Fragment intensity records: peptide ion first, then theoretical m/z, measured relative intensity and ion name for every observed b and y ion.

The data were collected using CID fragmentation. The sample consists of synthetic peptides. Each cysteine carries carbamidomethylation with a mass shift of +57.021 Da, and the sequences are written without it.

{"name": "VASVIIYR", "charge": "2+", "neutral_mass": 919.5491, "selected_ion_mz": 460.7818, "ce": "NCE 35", "mz": [171.1128, 175.1190, 258.1448, 338.1823, 357.2133, 375.7291, 411.2476, 451.2664, 470.2973, 564.3504, 583.3813, 663.4188, 746.4447, 750.4509, 821.4880], "intensity": [11, 6, 2, 11, 8, 2, 1, 100, 6, 24, 6, 4, 2, 40, 4], "assignment": ["b2", "y1", "b3", "y2", "b4", "y6++", "y7++", "y3", "b5", "y4", "b6", "y5", "b7", "y6", "y7"]}

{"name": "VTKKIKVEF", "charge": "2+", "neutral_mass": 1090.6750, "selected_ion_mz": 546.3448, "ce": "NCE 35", "mz": [166.0863, 201.1234, 229.1603, 295.1288, 329.2183, 349.7498, 382.2393, 394.1973, 399.2840, 446.2867, 457.3133, 463.8053, 496.8106, 522.2922, 570.3973, 635.3763, 698.4923, 763.4713, 797.5607, 891.5662, 926.6033, 992.6139], "intensity": [4, 10, 9, 3, 6, 2, 2, 4, 2, 62, 12, 100, 51, 18, 16, 27, 11, 49, 22, 21, 4, 2], "assignment": ["y1", "b2", "b4++", "y2", "b3", "b6++", "y6++", "y3", "b7++", "y7++", "b4", "b8++", "y8++", "y4", "b5", "y5", "b6", "y6", "b7", "y7", "b8", "y8"]}

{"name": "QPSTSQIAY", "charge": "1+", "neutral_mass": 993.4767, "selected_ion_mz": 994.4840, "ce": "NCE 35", "mz": [494.2609, 501.2303, 629.2889, 682.3406, 742.3730, 769.3727, 813.4101, 866.4254], "intensity": [10, 29, 14, 5, 81, 10, 100, 5], "assignment": ["y4", "b5", "b6", "y6", "b7", "y7", "b8", "y8"]}

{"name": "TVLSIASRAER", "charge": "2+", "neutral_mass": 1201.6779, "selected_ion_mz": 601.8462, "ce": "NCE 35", "mz": [175.1190, 201.1234, 304.1616, 309.6695, 314.2074, 345.1881, 375.1987, 401.2395, 445.2462, 450.2691, 501.7882, 514.3235, 531.2997, 551.3224, 585.3607, 618.3318, 672.3926, 689.3689, 802.4530, 828.4938, 889.4850, 899.5309, 1002.5691, 1028.5735], "intensity": [16, 20, 3, 3, 8, 3, 16, 14, 13, 2, 34, 11, 2, 11, 6, 8, 60, 16, 8, 19, 17, 8, 10, 100], "assignment": ["y1", "b2", "y2", "y5++", "b3", "y6++", "y3", "b4", "y8++", "b9++", "y9++", "b5", "y4", "y10++", "b6", "y5", "b7", "y6", "y7", "b8", "y8", "b9", "y9", "b10"]}

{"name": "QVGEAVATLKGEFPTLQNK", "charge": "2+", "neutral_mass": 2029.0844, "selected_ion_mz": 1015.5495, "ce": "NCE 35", "mz": [389.2143, 414.1983, 485.2354, 499.2875, 502.2984, 517.2693, 527.7982, 581.3168, 584.3038, 592.3195, 603.3461, 637.8588, 655.3409, 665.8537, 700.3988, 714.3801, 723.9012, 756.3887, 764.9039, 773.4354, 808.9540, 821.4460, 847.4672, 869.4727, 873.4753, 885.4753, 901.9860, 942.4967, 951.5202, 976.5098, 997.5677, 1033.5312, 1054.5891, 1161.6262, 1183.6317, 1274.7103, 1330.7002, 1375.7579, 1427.7529, 1446.7952, 1528.8005, 1545.8635, 1616.9006, 1641.8846, 1769.9432, 1802.9647], "intensity": [2, 2, 2, 1, 6, 1, 2, 3, 6, 2, 4, 6, 2, 3, 43, 4, 8, 7, 5, 13, 16, 6, 30, 26, 5, 9, 23, 10, 25, 10, 100, 77, 4, 40, 17, 20, 22, 29, 5, 34, 5, 7, 3, 5, 4, 2], "assignment": ["y3", "b4", "b5", "b10++", "y4", "y9++", "b11++", "y10++", "b6", "b12++", "y5", "y11++", "b7", "b13++", "y6", "b14++", "y13++", "b8", "b15++", "y14++", "y15++", "b16++", "y7", "b9", "y16++", "b17++", "y17++", "b18++", "y18++", "y8", "b10", "y9", "b11", "y10", "b12", "y11", "b13", "y12", "b14", "y13", "b15", "y14", "y15", "b16", "b17", "y17"]}

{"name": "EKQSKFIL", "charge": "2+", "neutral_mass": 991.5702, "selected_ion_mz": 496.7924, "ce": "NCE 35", "mz": [237.1214, 245.1860, 258.1448, 260.6783, 301.1689, 368.2236, 374.7030, 386.2034, 392.2544, 431.2451, 432.2711, 473.2354, 520.3494, 601.3304, 607.3813, 735.4399, 748.3988, 861.4828], "intensity": [4, 20, 8, 16, 4, 14, 8, 16, 8, 100, 43, 24, 31, 18, 33, 57, 16, 20], "assignment": ["b4++", "y2", "b2", "y4++", "b5++", "y6++", "b6++", "b3", "y3", "b7++", "y7++", "b4", "y4", "b5", "y5", "y6", "b6", "b7"]}

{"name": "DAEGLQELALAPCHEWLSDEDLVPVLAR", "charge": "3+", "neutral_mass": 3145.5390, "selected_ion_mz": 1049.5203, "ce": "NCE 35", "mz": [359.2401, 486.2195, 555.3613, 614.2780, 654.4297, 743.3206, 767.5138, 856.4047, 882.5407, 889.9572, 910.9172, 927.4418, 967.4593, 969.9725, 1010.9753, 1011.5833, 1018.4990, 1040.5259, 1054.0175, 1068.4888, 1110.5596, 1111.5630, 1126.6102, 1133.0100, 1146.0781, 1190.5236, 1202.6201, 1213.6423, 1247.0656, 1267.1414, 1296.5997, 1326.7263, 1331.1707, 1387.7128, 1394.6604, 1416.2235, 1451.2024, 1486.7209, 1512.8057, 1641.8483], "intensity": [1, 1, 53, 1, 15, 2, 9, 5, 11, 3, 5, 11, 12, 2, 4, 11, 100, 4, 1, 1, 20, 38, 8, 5, 19, 6, 10, 21, 19, 8, 51, 9, 9, 1, 3, 3, 3, 2, 3, 1], "assignment": ["y3", "b5", "y5", "b6", "y6", "b7", "y7", "b8", "y8", "y15++", "b16++", "b9", "b17++", "y16++", "b18++", "y9", "y17++", "b10", "y18++", "b19++", "y19++", "b11", "y10", "b20++", "y20++", "b21++", "y21++", "y11", "b22++", "y22++", "b23++", "y12", "y23++", "y24++", "b25++", "y25++", "b26++", "b27++", "y13", "y14"]}

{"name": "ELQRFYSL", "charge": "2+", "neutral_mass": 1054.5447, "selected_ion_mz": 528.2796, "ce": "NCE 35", "mz": [219.1339, 243.1339, 371.1925, 382.1973, 407.2163, 419.2163, 462.7323, 463.7584, 674.3621, 685.3668, 813.4254, 837.4254, 924.4574], "intensity": [100, 6, 5, 17, 2, 7, 85, 19, 12, 20, 17, 69, 26], "assignment": ["y2", "b2", "b3", "y3", "y6++", "b6++", "b7++", "y7++", "b5", "y5", "y6", "b6", "b7"]}

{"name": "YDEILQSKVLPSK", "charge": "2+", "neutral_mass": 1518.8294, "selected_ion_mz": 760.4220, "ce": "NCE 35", "mz": [234.1448, 279.0975, 331.1976, 379.7422, 408.1401, 443.7715, 444.2816, 500.3135, 521.2242, 538.7848, 543.3501, 556.8555, 595.3268, 621.3768, 634.3083, 643.8531, 671.4450, 678.8903, 687.3692, 762.3668, 849.3989, 886.5356, 977.4938, 999.6197, 1076.5623, 1112.7037, 1189.6464, 1241.7463, 1286.6991, 1356.7733, 1373.7311], "intensity": [4, 13, 71, 2, 29, 2, 26, 7, 22, 3, 14, 18, 1, 58, 10, 2, 16, 16, 3, 1, 7, 56, 9, 79, 36, 14, 100, 5, 2, 2, 7], "assignment": ["y2", "b2", "y3", "y7++", "b3", "y8++", "y4", "y9++", "b4", "b9++", "y5", "y10++", "b10++", "y11++", "b5", "b11++", "y6", "y12++", "b12++", "b6", "b7", "y8", "b8", "y9", "b9", "y10", "b10", "y11", "b11", "y12", "b12"]}

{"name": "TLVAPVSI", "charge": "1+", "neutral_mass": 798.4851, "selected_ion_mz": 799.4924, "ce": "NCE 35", "mz": [314.2074, 385.2445, 415.2551, 482.2973, 486.2922, 581.3657, 585.3607, 668.3978], "intensity": [2, 6, 100, 5, 42, 26, 10, 37], "assignment": ["b3", "b4", "y4", "b5", "y5", "b6", "y6", "b7"]}

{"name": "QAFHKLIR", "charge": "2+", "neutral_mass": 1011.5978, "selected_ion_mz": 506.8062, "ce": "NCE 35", "mz": [175.1190, 401.2871, 407.2583, 484.2303, 529.3820, 666.4410, 813.5094, 884.5465], "intensity": [33, 100, 67, 33, 67, 67, 67, 100], "assignment": ["y1", "y3", "y6++", "b4", "y4", "y5", "y6", "y7"]}